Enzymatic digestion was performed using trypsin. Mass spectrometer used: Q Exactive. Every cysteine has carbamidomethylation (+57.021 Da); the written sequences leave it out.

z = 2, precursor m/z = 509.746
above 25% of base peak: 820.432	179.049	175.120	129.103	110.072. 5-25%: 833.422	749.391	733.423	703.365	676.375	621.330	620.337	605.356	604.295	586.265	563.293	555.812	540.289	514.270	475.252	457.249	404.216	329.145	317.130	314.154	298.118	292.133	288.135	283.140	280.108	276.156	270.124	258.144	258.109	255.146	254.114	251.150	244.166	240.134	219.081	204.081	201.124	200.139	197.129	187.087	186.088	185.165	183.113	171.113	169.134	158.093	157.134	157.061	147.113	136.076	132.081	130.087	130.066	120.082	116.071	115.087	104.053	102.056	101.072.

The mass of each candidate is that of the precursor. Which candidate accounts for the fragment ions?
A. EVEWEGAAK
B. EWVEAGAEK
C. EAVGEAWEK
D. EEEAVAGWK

EWVEAGAEK, option B.

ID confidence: 99%
Peak annotations: 147.11 is y1+, 276.16 is y2+, 404.22 is y4+, 475.25 is y5+, 604.30 is y6+, 703.37 is y7+, 129.10 is y1-H2O+, 130.09 is y1-NH3+, 258.14 is y2-H2O+, 298.12 is b2-H2O+, 102.06 is a1+, 288.14 is a2+